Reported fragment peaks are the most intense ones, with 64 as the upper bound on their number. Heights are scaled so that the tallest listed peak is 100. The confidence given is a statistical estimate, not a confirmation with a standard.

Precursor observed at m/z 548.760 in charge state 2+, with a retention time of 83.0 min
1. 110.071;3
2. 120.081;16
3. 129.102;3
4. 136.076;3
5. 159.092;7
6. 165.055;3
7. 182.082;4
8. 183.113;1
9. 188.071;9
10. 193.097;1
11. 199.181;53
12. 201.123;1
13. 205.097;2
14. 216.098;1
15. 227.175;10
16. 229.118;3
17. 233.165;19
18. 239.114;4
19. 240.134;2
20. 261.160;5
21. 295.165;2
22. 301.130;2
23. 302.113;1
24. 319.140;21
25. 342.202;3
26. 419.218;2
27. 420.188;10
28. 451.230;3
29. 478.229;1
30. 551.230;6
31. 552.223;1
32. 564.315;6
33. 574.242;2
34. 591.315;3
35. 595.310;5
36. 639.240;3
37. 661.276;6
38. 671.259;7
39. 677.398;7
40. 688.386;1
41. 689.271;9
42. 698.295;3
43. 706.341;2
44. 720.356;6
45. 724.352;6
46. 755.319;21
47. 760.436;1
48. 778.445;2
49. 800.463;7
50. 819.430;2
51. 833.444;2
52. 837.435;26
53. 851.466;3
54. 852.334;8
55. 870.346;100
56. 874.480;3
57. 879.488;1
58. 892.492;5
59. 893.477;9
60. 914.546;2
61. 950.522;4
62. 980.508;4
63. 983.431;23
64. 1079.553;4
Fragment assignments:
- 870.346: y7
- 199.181: a2
- 983.431: y8
- 319.140: y2
- 755.319: y6
- 120.081: Imm-F
- 420.188: y3
- 227.175: b2
- 852.334: y7-18
- 551.230: y4
- 182.082: y1
- 239.114: int TH
- 229.118: int ID
- 110.071: Imm-H
- 342.202: b3
- 698.295: y5
- 136.076: Imm-Y
- 301.130: y2-18
- 205.097: int GF
- 201.123: int ID-28
Proposed peptides:
#1 IIDGFMTHY, 0.99
Chemical formula: C51H73N11O14S | Matched intensity: 60% | Bonds covered: 8 of 8 | Source protein: Transmembrane 6 superfamily member 1 (TM6SF1, Q9BZW5) | Organism: Homo sapiens | Observed mass: 1095.505 Da

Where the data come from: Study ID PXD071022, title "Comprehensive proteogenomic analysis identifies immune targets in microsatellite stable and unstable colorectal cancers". Derived from Homo sapiens. Experimental condition: material: primary tumor tissue (colon); clinical group: colorectal signet ring cell carcinoma; extract: HLA class I peptides (W6/32 immunoprecipitation). No digest: the peptides were measured without adding a protease. Data were collected on Orbitrap Ascend.